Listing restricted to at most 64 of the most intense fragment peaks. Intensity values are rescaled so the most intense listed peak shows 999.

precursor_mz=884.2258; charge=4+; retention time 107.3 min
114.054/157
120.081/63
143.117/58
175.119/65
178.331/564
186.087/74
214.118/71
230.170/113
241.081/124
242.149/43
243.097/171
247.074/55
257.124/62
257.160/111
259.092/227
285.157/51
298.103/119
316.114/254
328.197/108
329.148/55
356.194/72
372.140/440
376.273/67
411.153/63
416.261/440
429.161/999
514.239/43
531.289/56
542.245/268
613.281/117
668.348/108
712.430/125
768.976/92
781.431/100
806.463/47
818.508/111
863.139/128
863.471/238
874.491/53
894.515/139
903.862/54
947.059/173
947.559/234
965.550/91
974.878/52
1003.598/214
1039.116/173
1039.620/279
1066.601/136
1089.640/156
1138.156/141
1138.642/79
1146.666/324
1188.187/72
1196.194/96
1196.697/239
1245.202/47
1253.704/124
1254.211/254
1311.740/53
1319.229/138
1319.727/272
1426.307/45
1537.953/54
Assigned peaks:
mz,ion
175.119,y1 +R
416.261,y4 +GLA
531.289,y5 +D
668.348,y6 +H
781.431,y7 +I
894.515,y8 +L
965.550,y9 +A
1066.601,y10 +T
712.430,y11^2 +K[+229.1629]
768.976,y12^2 +L
818.508,y13^2 +V
947.059,y15^2 +QE
1003.598,y16^2 +L
1039.116,y17^2 +A
1089.640,y18^2 +T
1146.666,y19^2 +N
1196.194,y20^2 +V
1253.704,y21^2 +D
1319.229,y22^2 +M
114.054,b1 +[+42.0106]-A
243.097,b2 +E
372.140,b3 +E
429.161,b4 +G
542.245,b5 +I
613.281,b6 +A
1138.156,y19-NH3^2
1245.202,y21-NH3^2
411.153,b4-H2O
186.087,int AGG
214.118,int VN
241.081,int EE-H2O
242.149,int LQ
247.074,int MD
257.124,int AAGG
259.092,int EE
285.157,int AGGV
298.103,int EEG-H2O
316.114,int EEG
329.148,int DVN
230.170,tag ion
947.559,y15^2 13C
1039.620,y17^2 13C
1196.697,y20^2 13C
1254.211,y21^2 13C
1319.727,y22^2 13C
Likeliest peptide: [+42.0106]-AEEGIAAGGVMDVNTALQEVLK[+229.1629]TALIHDGLAR
How sure: very strong
Alternatives: none
Molecular formula: C150[13C]4H258N41[15N]O50S
Theoretical neutral mass: 3532.8762 Da
Share of listed intensity explained: 80%
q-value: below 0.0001
Protein match: Small ribosomal subunit protein eS12 (RPS12, P25398)
Precursor neutral mass: 3532.874 Da

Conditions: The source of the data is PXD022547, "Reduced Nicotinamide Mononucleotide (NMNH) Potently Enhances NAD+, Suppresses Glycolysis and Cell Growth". organism=Homo sapiens. Experimental condition: material: cultured cells. Peptides were produced with trypsin as the protease. MS2 spectra: HCD, acquired on Orbitrap Fusion Lumos.